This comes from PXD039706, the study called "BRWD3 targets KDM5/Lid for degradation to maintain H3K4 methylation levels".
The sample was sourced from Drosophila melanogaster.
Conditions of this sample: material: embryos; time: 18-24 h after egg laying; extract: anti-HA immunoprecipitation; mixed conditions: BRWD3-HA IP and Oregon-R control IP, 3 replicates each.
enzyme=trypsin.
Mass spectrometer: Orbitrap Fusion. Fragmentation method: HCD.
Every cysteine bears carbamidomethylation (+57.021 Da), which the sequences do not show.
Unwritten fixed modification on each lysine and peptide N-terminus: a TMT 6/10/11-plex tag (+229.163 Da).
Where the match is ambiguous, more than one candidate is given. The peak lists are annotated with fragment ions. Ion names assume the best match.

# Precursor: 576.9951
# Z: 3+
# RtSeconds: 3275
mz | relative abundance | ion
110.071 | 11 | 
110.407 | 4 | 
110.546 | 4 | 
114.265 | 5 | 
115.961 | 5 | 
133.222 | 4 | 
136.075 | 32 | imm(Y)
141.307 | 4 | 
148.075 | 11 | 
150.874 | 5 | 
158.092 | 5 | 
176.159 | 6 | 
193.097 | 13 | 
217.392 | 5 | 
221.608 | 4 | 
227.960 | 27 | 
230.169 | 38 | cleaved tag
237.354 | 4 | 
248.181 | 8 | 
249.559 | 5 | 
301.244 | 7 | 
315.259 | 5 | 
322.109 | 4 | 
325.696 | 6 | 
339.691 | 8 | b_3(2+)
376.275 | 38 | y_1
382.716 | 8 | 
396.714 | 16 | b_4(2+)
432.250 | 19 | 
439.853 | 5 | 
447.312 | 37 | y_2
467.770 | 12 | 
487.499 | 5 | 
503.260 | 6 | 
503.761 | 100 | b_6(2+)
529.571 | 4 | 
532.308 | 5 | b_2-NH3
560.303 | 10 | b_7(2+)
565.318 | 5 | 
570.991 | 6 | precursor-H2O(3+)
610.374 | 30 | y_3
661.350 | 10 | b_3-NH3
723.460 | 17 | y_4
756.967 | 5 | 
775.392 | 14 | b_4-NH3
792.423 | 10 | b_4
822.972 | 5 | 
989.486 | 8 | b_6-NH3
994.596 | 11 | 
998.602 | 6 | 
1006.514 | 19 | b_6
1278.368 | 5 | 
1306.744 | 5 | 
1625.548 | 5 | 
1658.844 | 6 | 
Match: RYENVDLYAK
Confidence in the match: confident, 99%
Calculated monoisotopic mass: 1727.9612 Da; Mass error: +1.3 ppm; Backbone bonds with an ion: 6 of 9; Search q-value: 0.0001; Protein match: Muscle-specific protein 300 kDa (Msp300, M9MRD1); Location: 2981-2990; Precursor neutral mass: 1727.963 Da